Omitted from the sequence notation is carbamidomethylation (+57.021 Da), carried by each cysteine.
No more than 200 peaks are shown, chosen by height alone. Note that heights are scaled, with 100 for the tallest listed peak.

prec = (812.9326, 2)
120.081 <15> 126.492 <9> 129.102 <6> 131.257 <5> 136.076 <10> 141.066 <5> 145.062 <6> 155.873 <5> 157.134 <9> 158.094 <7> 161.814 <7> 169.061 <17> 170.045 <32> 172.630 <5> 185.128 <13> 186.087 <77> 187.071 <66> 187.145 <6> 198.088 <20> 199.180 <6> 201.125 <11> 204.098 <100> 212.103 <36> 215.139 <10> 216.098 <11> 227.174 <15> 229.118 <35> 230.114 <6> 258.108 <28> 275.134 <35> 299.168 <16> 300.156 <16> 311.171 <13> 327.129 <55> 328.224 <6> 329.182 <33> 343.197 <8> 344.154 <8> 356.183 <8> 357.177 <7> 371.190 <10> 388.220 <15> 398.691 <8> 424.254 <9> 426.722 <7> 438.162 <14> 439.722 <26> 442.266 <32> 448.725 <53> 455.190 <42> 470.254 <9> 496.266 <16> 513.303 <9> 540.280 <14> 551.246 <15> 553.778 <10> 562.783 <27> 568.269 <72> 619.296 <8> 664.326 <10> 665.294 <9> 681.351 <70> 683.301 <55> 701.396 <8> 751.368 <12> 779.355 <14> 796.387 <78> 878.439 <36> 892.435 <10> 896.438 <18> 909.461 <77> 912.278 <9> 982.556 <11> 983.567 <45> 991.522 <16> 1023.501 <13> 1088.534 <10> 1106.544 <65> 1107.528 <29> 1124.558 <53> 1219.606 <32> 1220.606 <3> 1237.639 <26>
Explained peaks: 186.087 is y2-H2O; 187.071 is y2-NH3; 201.125 is a2; 204.098 is y2; 229.118 is b2; 258.108 is y3-NH3; 275.134 is y3; 299.168 is internal LAN; 311.171 is internal INT-H2O; 327.129 is internal DPN; 328.224 is internal TLL; 329.182 is internal INT; 357.177 is internal DQL; 371.190 is y4-NH3; 388.220 is y4; 442.266 is internal LINT; 455.190 is internal PNDQ; 568.269 is internal PNDQL; 665.294 is b6-H2O; 681.351 is internal PNDQLI; 683.301 is b6; 779.355 is b7-NH3; 796.387 is b7; 892.435 is b8-NH3; 909.461 is b8; 1023.501 is b9; 1106.544 is b10-H2O; 1107.528 is b10-NH3; 1124.558 is b10; 1219.606 is b11-H2O; 1220.606 is b11-H2O 13C; 1237.639 is b11
Peptide: LDPNDQLINTLLANA (confidence 98%)
Monoisotopic mass: 1623.8468 Da
Share of listed intensity explained: 63%
Cleavages seen: 9 of 14
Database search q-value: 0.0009
Protein match: Glycosyl transferase family 1 domain-containing protein (SMACR_05699, A0A8S8ZNX9)
Location: 711-725
Protein's organism: Sordaria macrospora
Measured neutral mass: 1623.851 Da
Specificity: one end was not made by the enzyme
Order taken from the database: L1-D2, P3-Q6, N14-A15

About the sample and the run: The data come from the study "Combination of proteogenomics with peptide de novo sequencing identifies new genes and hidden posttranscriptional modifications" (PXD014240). Sample species: Sordaria macrospora. Proteogenomics study refining the genome annotation of the model fungus Sordaria macrospora by combining database searches, six-frame translation and de novo peptide sequencing. Wild-type mycelium was grown in different media (BMM, CM, SWG) and for different times (2 to 7 days) to cover developmental and physiological states, including detection of A-to-I RNA editing events. Sample conditions: strain: R19027 (wild type); genotype: wild type; genome: PRJNA391581; material: mycelium; time: 7 days; medium: BMM liquid medium; method: trypsin digestion, pH 8. enzyme=trypsin.